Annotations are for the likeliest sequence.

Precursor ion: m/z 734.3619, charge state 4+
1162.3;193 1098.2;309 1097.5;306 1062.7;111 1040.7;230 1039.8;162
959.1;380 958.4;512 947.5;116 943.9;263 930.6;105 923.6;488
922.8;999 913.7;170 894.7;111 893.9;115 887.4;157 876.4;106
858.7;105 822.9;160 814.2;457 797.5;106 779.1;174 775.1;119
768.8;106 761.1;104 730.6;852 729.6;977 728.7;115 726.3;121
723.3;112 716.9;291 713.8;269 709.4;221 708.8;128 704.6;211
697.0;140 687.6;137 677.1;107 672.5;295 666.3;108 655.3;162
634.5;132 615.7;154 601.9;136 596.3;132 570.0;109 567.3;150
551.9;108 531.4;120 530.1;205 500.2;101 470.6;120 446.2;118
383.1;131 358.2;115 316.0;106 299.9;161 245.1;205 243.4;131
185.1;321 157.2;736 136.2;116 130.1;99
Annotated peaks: 446.2 = y6^2+ | 672.5 = y10^2+ | 814.2 = y13^2+ +AVI | 893.9 = y14^2+ +C[+57.0215] | 922.8 = y15^2+ +G | 958.4 = y16^2+ +A | 1039.8 = y17^2+ +Y | 1097.5 = y18^2+ +D | 185.1 = b2 +AL | 500.2 = b5 +EDA | 157.2 = a2 | 136.2 = Imm-Y
Rank 1: ALEDALEDYAGC[+57.0215]AVIISHDRWFLNR, 99%
Elemental formula: C130H196N36O40S
Error: +1.9 ppm
Share of listed intensity explained: 30%
Protein match: Energy-dependent translational throttle protein EttA (ettA, A0A1S1P0Y7)
Position in protein: 477-501
Species: Methylorubrum extorquens
Residues whose order the peaks leave open: A1-L2, E3-A5, L6-E7, A13-I15, I16-D19, R20-R25

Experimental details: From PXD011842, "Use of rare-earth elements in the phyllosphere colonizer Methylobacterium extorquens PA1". Sample from Methylorubrum extorquens PA1. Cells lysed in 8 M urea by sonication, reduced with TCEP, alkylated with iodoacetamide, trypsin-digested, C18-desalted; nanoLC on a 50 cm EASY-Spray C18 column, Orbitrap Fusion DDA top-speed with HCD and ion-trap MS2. Digestion enzyme: trypsin. Fragmentation: HCD; instrument: Orbitrap Fusion. The fragment scans are low resolution (about ±0.5 m/z).